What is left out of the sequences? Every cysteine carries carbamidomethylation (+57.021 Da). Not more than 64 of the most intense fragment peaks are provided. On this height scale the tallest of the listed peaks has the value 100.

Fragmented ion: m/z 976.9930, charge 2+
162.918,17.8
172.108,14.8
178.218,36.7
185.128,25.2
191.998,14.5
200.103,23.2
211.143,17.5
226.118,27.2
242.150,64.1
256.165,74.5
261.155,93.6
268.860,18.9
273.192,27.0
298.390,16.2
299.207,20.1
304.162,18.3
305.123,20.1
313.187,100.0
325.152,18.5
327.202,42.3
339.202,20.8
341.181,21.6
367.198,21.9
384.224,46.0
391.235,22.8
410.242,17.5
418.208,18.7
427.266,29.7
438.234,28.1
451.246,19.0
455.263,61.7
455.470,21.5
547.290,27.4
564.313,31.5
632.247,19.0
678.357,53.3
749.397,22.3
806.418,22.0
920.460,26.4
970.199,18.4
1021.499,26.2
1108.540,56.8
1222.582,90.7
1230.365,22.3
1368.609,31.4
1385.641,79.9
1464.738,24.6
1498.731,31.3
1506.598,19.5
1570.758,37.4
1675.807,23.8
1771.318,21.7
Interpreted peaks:
y2 +NK 261.155
y4 +W[Trp->Kynurenin]I 564.313
y5 +N 678.357
y6 +A 749.397
y7 +G 806.418
y8 +N 920.460
y9 +T 1021.499
y10 +S 1108.540
y11 +N 1222.582
y12 +Y 1385.641
y13 +L 1498.731
b3 +AAL 256.165
b4 +Q 384.224
b5 +A 455.263
y4-NH3 547.290
y12-NH3 1368.609
b4-NH3 367.198
b5-NH3 438.234
b16-NH3 1675.807
a5 427.266
internal QA-CO 172.108
internal AL 185.128
internal QA 200.103
internal LQ 242.150
internal NW[Trp->Kynurenin] 305.123
internal ALQ 313.187
internal NW[Trp->Kynurenin]I 418.208
Likeliest peptide: AALQALYNSTNGANW[Trp->Kynurenin]INK, strong, 85% / another sequence or form, very weak, 15%
Mods: oxidation to kynurenine on W15; Molecular formula: C85H133N25O28; Theoretical neutral mass: 1951.9752 Da; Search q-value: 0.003; Protein: Two component regulator three Y domain protein (Fjoh_0602, A5FMD2); Protein positions: 105-122; Protein's organism: Flavobacterium johnsoniae; Residues whose order the peaks leave open: A1-L3, W15-I16, N17-K18

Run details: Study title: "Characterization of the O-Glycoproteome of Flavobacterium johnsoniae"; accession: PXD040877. The sample was obtained from Flavobacterium johnsoniae UW101. Sample details: strain: UW101; extract: SDS-PAGE gel bands, trypsin digest. The digest was prepared with trypsin. The data come from Orbitrap Fusion Lumos.